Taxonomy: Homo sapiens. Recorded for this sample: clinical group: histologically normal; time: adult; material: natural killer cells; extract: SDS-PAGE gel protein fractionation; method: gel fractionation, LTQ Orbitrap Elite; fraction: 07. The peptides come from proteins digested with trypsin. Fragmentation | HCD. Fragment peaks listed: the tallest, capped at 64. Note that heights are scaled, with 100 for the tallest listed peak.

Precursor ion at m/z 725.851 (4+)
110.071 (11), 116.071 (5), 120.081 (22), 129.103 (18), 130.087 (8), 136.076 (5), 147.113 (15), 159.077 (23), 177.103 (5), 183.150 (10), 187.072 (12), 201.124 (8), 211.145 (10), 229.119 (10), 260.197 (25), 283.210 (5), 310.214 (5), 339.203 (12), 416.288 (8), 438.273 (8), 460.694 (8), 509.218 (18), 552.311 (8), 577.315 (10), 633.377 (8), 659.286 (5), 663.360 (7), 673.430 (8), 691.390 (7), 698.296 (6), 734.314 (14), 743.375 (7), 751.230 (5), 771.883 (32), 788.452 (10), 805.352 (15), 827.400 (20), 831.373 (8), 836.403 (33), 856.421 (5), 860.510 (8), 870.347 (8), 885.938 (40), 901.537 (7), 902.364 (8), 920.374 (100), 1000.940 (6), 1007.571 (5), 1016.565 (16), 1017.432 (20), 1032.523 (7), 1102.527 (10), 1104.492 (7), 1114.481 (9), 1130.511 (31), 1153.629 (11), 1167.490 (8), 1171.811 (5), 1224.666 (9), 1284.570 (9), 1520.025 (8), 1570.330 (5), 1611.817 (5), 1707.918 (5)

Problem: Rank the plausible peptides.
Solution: DAFERGEDPLVEGC[+57.0215]TAHDLDSVAGVLK, 99%

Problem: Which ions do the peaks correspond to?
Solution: y1+ = 147.113, y2+ = 260.197, y4+ = 416.288, y7+ = 673.430, y8+ = 788.452, y9+ = 901.537, y10+ = 1016.565, y11+ = 1153.629, y11++ = 577.315, y12+ = 1224.666, y13++ = 663.360, y14++ = 743.375, y15++ = 771.883, y16++ = 836.403, y17++ = 885.938, y24+++ = 856.421, b2+ = 187.072, b7+ = 805.352, b8+ = 920.374, b8++ = 460.694, b9+ = 1017.432, b9++ = 509.218, b10+ = 1130.511, b20++ = 1114.481, y1-H2O+ = 129.103, y1-NH3+ = 130.087, y16-H2O++ = 827.400, b6-NH3+ = 659.286, b8-H2O+ = 902.364, a2+ = 159.077, internal PL-CO = 183.150, internal VE-CO = 201.124, internal PL = 211.145, internal VE = 229.119, internal PLV = 310.214, immonium H = 110.071, immonium F = 120.081

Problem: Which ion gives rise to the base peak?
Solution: m/z: 920.374 | Ion: b8+ | Description: the first 8 residues (DAFERGED), charge 1+

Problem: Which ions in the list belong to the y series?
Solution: y1, y2, y4, y7, y8, y9, y10, y11, y12, y13, y14, y15, y16, y17 and y24.

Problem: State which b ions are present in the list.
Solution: b2, b7, b8, b9, b10 and b20.